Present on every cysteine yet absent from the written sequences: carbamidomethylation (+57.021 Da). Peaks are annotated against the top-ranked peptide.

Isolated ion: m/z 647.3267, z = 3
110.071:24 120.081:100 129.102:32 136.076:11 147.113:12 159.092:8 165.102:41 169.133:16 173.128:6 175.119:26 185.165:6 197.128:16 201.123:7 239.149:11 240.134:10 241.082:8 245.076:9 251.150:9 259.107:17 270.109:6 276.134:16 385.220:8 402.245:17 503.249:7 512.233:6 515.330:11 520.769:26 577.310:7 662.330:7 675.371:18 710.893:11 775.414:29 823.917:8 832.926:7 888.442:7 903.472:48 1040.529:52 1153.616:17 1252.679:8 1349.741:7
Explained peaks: 175.119: y1 +R | 402.245: y4 +GGL | 515.330: y5 +I | 775.414: y7 +EM | 903.472: y8 +Q | 1040.529: y9 +H | 520.769: y9++ | 1153.616: y10 +I | 577.310: y10++ | 1252.679: y11 +V | 1349.741: y12 +P | 675.371: y12++ | 710.893: y13++ +A | 832.926: y15++ +ED | 276.134: b2 +FQ | 385.220: y4-NH3 | 823.917: y15-H2O++ | 888.442: y16-NH3++ | 259.107: b2-NH3 | 169.133: PV-CO internal | 197.128: PV internal | 245.076: ED internal | 251.150: IH internal | 110.071: imm(H) | 120.081: imm(F)
Top candidate: FQEDAPVIHQEMIGGLR (99%)
PTMs: none; Chemical formula: C85H134N24O26S; Calculated mass: 1938.9622 Da; Precursor error: -2.0 ppm; Intensity explained: 74%; Measured neutral mass: 1938.958 Da; Residues whose order the peaks leave open: F1-Q2, E3-D4, E11-M12, G14-L16

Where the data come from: Material from Homo sapiens was analysed. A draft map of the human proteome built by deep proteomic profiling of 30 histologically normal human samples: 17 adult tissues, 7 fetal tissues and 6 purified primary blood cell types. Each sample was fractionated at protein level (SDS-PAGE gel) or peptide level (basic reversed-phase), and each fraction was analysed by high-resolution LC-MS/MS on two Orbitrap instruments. Method used for fragmentation: HCD.